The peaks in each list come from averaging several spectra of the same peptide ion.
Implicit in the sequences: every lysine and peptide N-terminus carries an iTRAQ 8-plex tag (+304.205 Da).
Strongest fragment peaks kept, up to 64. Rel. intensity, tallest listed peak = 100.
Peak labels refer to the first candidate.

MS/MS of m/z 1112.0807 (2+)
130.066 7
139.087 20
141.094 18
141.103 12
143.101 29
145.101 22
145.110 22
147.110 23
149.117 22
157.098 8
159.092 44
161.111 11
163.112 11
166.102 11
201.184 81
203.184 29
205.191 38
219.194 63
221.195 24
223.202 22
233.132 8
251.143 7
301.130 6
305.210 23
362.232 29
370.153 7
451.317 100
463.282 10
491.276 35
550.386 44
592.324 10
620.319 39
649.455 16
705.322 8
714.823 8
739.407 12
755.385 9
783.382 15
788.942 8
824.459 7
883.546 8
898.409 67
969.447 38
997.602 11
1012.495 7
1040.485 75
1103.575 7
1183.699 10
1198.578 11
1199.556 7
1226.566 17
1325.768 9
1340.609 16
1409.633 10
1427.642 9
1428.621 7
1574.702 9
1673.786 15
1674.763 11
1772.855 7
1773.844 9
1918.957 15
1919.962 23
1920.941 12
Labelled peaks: y1 +K at 451.317, y2 +V at 550.386, y3 +V at 649.455, y5 +SF at 883.546, y6 +N at 997.602, y9 +AAW at 1325.768, b1 +G at 362.232, b2 +E at 491.276, b3 +E at 620.319, b4 +Y at 783.382, b5 +D at 898.409, b6 +A at 969.447, b7 +A at 1040.485, b8 +W at 1226.566, b9 +N at 1340.609, b10 +S at 1427.642, b11 +F at 1574.702, b12 +V at 1673.786, b13 +V at 1772.855, b10-H2O at 1409.633, a2 at 463.282, a4 at 755.385, a7 at 1012.495, a8 at 1198.578, p-NH3++ at 1103.575, internal WN at 301.130, Imm-W at 159.092, whole tag at 305.210, b12 M+1 at 1674.763, b13 M+1 at 1773.844
Putative peptide: GEEYDAAWNSFVVK (very high)
Mods: only the fixed ones
Formula: C88[13C]14H151N23[15N]2O30
Theoretical neutral mass: 2222.1469 Da
Matched intensity: 53%
Backbone bonds with an ion: 13 of 13
Residues whose order the peaks leave open: none

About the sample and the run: The analysed material came from Escherichia coli. Peptide fragmentation: HCD.